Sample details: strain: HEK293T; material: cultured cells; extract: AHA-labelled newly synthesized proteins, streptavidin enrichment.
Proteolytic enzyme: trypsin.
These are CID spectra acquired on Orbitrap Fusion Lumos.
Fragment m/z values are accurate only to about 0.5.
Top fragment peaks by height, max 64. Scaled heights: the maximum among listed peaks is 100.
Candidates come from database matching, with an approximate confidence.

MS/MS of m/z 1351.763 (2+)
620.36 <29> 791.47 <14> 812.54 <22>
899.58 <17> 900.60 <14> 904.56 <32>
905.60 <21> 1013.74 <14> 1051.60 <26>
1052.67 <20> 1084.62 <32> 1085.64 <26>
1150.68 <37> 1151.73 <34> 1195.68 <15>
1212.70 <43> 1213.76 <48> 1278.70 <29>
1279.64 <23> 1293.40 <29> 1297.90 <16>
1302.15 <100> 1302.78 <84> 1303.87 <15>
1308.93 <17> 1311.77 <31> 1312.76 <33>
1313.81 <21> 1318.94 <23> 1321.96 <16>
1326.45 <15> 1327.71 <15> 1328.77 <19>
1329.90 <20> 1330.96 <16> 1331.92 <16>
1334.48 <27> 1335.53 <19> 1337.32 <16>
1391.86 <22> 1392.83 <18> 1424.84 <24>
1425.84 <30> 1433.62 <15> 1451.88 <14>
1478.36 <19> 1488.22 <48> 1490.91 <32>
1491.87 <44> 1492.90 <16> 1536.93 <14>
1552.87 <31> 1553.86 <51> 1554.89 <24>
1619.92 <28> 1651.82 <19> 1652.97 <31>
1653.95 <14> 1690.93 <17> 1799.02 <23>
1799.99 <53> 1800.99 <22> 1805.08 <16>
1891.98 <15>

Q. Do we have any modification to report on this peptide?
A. Yes. Modification entry: a TMTpro tag on the N-terminus.

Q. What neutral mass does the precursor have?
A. Take the m/z, subtract 1.00728, multiply what remains by 2, and you get 2701.511 Da.

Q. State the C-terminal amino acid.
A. R (arginine).

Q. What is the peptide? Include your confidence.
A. [TMTpro]-SIDNGIFVQLVQANSPASLVGLR
Chance of being right: 0.99

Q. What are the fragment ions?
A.
mz,ion
1212.70,y(12)
1150.68,b(8)
1151.73,b(8) iso1
904.56,b(6)
1490.91,b(11)
1084.62,y(11)
1311.77,y(13)
1552.87,y(15)
1278.70,b(9)
620.36,b(3)
1085.64,y(11) iso1
1051.60,b(7)
1424.84,y(14)
1799.02,y(17)
1279.64,b(9) iso1
1391.86,b(10)
812.54,y(8)
905.60,b(6) iso1
1052.67,b(7) iso1
1392.83,b(10) iso1
899.58,y(9)
1195.68,y(12)-NH3
1013.74,y(10)
791.47,b(5)